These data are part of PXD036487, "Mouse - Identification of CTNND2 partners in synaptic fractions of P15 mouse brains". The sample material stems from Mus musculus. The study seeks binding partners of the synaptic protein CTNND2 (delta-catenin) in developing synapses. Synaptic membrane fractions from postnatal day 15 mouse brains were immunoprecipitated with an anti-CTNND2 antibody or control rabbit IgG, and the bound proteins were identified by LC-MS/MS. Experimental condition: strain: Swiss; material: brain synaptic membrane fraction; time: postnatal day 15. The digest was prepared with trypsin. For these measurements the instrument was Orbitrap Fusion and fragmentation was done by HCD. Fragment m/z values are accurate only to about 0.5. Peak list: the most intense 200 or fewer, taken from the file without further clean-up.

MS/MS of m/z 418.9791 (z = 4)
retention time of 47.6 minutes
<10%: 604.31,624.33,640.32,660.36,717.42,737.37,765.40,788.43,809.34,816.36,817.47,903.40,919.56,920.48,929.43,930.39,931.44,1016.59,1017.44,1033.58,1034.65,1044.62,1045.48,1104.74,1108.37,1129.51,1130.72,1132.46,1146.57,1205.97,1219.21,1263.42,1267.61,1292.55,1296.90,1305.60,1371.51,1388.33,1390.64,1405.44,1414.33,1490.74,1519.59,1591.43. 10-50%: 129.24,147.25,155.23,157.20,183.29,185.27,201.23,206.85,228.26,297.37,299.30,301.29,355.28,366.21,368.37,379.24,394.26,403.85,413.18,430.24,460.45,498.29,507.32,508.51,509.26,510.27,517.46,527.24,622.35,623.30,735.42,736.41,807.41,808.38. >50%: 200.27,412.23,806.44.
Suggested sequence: EKGDPLNIAIDKMTK, firm, 99%
Mods: none; Molecular formula: C72H125N19O24S; Explained intensity: 50%; Backbone bonds with an ion: 10 of 14; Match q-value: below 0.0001; Neutral mass: 1671.887 Da
Annotated peaks: 147.25 is y1+ | 368.37 is y6++ | 379.24 is y3+ | 403.85 is y7++ | 412.23 is b4-H2O+ | 430.24 is b4+ | 460.45 is y8++ | 507.32 is y4+ | 509.26 is b5-H2O+ | 517.46 is y9++ or b10-H2O++ | 527.24 is b5+ | 604.31 is y5-H2O+ | 622.35 is y5+ | 640.32 is b6+ | 717.42 is y6-H2O+ | 735.42 is y6+ | 788.43 is y7-H2O+ | 806.44 is y7+ | 807.41 is y7+ M+1 | 919.56 is y8+